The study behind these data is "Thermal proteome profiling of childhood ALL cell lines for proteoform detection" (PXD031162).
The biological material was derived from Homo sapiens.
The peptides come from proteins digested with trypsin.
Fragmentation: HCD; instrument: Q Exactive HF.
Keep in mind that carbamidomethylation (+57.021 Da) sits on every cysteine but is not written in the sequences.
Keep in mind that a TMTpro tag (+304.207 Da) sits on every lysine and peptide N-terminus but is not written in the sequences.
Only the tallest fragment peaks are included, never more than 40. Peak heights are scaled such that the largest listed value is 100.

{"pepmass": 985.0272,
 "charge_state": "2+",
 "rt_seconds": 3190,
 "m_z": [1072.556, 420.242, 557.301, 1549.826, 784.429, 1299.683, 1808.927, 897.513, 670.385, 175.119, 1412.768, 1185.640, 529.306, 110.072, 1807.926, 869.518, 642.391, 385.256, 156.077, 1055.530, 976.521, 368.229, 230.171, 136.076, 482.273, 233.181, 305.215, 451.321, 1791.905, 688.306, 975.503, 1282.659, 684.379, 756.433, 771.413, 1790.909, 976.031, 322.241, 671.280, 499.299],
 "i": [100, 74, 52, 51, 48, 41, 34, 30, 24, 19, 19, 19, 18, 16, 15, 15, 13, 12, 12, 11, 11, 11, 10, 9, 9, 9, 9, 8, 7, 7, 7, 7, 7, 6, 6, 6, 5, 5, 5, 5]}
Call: DHINLPGFSGQNPLR, 90%
Modifications: only the fixed ones | Monoisotopic mass: 1968.0502 Da | Protein: Purine nucleoside phosphorylase (PNP, P00491) | Protein's organism: Homo sapiens | Observed mass: 1968.040 Da | Stretches of unproven order: G7-F8, G10-Q11, P13-L14
Peak annotations: 110.07 imm(H), 175.12 y1, 305.22 whole tag, 368.23 y3-NH3, 385.26 y3, 420.24 b1, 482.27 y4-NH3, 499.30 y4, 529.31 a2, 557.30 b2, 642.39 a3, 670.39 b3, 684.38 y6, 756.43 a4, 771.41 y7, 784.43 b4, 869.52 a5, 897.51 b5, 975.50 y9, 976.03 p-H2O++, 976.52 p-NH3++, 1055.53 y10-NH3, 1072.56 y10, 1185.64 y11, 1282.66 y12-NH3, 1299.68 y12, 1412.77 y13, 1549.83 y14